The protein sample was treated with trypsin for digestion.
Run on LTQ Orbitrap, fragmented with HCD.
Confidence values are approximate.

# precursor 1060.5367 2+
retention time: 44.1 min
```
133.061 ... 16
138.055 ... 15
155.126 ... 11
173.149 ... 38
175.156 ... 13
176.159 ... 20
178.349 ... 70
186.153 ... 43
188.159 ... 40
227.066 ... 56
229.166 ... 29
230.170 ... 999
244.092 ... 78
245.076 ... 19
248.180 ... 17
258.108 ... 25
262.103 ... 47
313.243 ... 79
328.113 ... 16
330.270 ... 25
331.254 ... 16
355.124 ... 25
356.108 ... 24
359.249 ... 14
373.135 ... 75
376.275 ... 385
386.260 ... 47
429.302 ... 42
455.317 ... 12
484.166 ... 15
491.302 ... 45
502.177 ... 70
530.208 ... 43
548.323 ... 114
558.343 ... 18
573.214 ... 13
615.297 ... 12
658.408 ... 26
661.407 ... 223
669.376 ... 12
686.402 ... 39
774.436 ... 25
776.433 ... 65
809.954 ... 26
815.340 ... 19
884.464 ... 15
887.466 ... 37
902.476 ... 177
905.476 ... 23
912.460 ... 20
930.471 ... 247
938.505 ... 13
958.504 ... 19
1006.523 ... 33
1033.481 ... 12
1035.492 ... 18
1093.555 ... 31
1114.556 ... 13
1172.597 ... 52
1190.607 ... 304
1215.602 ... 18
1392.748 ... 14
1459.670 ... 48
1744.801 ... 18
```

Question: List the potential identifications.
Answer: [Acetyl]-SDQEAK[TMT6plex]PSTEDLGDK[TMT6plex], very strong

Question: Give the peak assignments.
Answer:
y1: 376.275
y2: 491.302
y3: 548.323
y4: 661.407
y5: 776.433
y6: 905.476
y7: 1006.523
y8: 1093.555
y9: 1190.607
y10²⁺: 774.436
y11²⁺: 809.954
y13²⁺: 938.505
b2: 245.076
b3: 373.135
b4: 502.177
b5: 573.214
b6: 930.471
b8: 1114.556
b9: 1215.602
b11: 1459.670
b14: 1744.801
y1-NH3: 359.249
y6-H2O: 887.466
y9-H2O: 1172.597
b2-H2O: 227.066
b3-H2O: 355.124
b3-NH3: 356.108
b4-H2O: 484.166
b6-H2O: 912.460
a6: 902.476
internal DQ: 244.092
internal QE: 258.108
internal AK[TMT6plex]: 429.302
internal K[TMT6plex]P: 455.317
internal PSTED: 530.208
internal EAK[TMT6plex]: 558.343
internal QEAK[TMT6plex]: 686.402
cleaved tag: 230.170